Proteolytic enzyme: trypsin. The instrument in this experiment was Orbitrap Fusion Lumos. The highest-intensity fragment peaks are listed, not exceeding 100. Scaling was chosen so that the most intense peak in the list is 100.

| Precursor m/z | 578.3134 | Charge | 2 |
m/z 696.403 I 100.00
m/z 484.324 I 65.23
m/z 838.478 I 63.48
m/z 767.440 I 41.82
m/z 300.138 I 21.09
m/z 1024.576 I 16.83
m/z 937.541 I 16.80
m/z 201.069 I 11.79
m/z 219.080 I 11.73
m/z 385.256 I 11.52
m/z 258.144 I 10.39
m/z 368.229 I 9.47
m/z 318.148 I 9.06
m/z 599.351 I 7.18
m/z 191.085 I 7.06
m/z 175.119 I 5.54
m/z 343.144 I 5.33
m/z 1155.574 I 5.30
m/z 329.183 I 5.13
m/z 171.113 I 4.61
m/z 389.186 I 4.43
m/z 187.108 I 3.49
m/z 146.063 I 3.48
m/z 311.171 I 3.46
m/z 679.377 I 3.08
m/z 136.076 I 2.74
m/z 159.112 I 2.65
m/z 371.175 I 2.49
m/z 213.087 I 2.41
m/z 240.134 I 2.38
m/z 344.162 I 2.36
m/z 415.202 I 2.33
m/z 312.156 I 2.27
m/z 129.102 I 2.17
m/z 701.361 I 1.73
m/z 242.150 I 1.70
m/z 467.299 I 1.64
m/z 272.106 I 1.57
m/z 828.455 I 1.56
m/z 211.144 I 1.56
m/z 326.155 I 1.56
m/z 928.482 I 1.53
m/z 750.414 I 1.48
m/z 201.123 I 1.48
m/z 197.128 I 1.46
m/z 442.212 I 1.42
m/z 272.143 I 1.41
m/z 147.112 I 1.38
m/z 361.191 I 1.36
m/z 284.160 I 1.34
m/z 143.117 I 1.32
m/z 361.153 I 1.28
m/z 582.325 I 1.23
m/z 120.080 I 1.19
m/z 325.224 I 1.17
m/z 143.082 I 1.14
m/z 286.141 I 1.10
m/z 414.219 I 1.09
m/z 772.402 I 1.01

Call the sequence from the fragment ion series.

Precursor neutral mass is 1154.612 Da (m/z 578.3134, charge state 2+).

y ions, from the C-terminus, starting at water plus a proton (19.018):
y1 175.119: +156.101 = R
y3 385.256: +210.137 = possibly L/I + P
y4 484.324: +99.068 = V
y5 599.351: +115.027 = D
y6 696.403: +97.052 = P
y7 767.440: +71.037 = A
y8 838.478: +71.038 = A
y9 937.541: +99.063 = V
y10 1024.576: +87.035 = S
Remainder from the last y ion to MH+: 131.04 = M

b ions: N-terminus first, starting mass one proton (1.007):
b2 219.080: +218.073 = possibly A + M(+15.99), or M + S
b3 318.148: +99.068 = V
b4 389.186: +71.038 = A

What the steps support is MSVAAPDV[gap 210.137]R; they leave the rest open.

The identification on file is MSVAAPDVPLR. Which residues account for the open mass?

- PL: calculated 210.137, observed 210.137
The peptide's calculated mass is 1154.612 Da.

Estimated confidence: very high, 99%
Matched peaks: [(143.082, "int. AA"), (143.117, "int. VA-28"), (159.112, "int. SV-28"), (171.113, "int. VA"), (175.119, "y1"), (187.108, "int. SV"), (191.085, "a2"), (197.128, "int. VP"), (201.069, "b2-18"), (211.144, "int. PL"), (213.087, "int. PD"), (219.080, "b2"), (240.134, "int. AAP"), (242.150, "int. VAA"), (258.144, "int. SVA"), (300.138, "b3-18"), (312.156, "int. PDV"), (318.148, "b3"), (329.183, "int. SVAA"), (361.191, "a4"), (368.229, "y3-17"), (371.175, "b4-18"), (385.256, "y3"), (389.186, "b4"), (442.212, "b5-18"), (467.299, "y4-17"), (484.324, "y4"), (582.325, "y5-17"), (599.351, "y5"), (679.377, "y6-17"), (696.403, "y6"), (750.414, "y7-17"), (767.440, "y7"), (838.478, "y8"), (937.541, "y9"), (1024.576, "y10")]